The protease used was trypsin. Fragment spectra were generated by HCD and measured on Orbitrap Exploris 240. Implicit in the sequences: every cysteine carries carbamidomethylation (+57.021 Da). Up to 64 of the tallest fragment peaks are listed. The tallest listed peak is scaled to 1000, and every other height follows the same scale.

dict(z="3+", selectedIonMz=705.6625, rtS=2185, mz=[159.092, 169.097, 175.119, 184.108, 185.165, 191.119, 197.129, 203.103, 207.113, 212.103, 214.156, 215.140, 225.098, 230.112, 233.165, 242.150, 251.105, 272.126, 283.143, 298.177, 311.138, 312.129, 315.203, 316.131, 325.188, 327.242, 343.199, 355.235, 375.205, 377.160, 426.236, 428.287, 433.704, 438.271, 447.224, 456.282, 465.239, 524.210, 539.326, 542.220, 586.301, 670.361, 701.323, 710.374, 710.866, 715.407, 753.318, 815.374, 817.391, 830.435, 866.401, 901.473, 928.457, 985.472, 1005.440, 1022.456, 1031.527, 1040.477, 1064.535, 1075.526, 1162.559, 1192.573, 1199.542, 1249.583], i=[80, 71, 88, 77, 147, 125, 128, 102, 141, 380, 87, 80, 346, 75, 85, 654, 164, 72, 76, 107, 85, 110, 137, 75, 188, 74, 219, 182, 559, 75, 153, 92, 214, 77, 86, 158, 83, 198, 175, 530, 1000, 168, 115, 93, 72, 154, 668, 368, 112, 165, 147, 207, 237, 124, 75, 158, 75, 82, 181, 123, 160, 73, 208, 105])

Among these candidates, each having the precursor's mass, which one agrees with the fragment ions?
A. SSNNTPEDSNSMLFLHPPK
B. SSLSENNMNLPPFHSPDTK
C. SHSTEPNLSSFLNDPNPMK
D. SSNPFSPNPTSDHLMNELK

Choose C, SHSTEPNLSSFLNDPNPMK. Tally of matched b and y ions: 0 for A, 1 for B, 15 for C and 0 for D.

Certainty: 99%
Assignments: y5 at 586.30, b7 at 753.32, y3 at 375.21, b5 at 542.22, internal-PN at 212.10, y7 at 815.37, b2 at 225.10, y8 at 928.46, b8^2 at 433.70, b5-H2O at 524.21, internal-PNL at 325.19, y10 at 1162.56, b10-H2O at 1022.46, b8 at 866.40, y9 at 1075.53, y6 at 701.32, b3 at 312.13, y11 at 1249.58, b6-H2O^2 at 311.14, internal-PN-CO at 184.11, b7^2 at 377.16